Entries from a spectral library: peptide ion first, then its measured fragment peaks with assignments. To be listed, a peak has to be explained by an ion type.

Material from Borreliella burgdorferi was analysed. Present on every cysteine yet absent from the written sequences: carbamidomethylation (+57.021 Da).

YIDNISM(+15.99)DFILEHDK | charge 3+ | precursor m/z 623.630
110.071/7% "H immonium"
120.081/42% "F immonium"
129.102/36% "y(1)-H2O"
130.086/7% "y(1)-NH3"
136.076/100% "Y immonium"
147.113/11% "y(1)"
201.124/6% "int IS"
230.077/42% "int DN"
249.160/79% "a(2)"
262.140/10% "y(2)"
277.155/11% "b(2)"
343.162/15% "int IDN"
350.102/7% "int SM(+15.99)D"
399.199/27% "y(3)"
495.221/6% "int LEHD"
506.226/6% "b(4)"
510.232/7% "y(4)-H2O"
528.243/19% "y(4)"
593.792/6% "y(10)-CH4SO^2"
619.310/6% "b(5)"
625.790/11% "y(10)^2"
641.327/45% "y(5)"
754.410/26% "y(6)"
796.867/9% "y(13)^2"
901.478/16% "y(7)"
968.401/6% "b(8)"
1016.505/29% "y(8)"
1099.543/10% "y(9)-CH4SO"
1163.540/11% "y(9)"
1186.573/26% "y(10)-CH4SO"
1250.571/35% "y(10)"
Confidence in the match: 0.99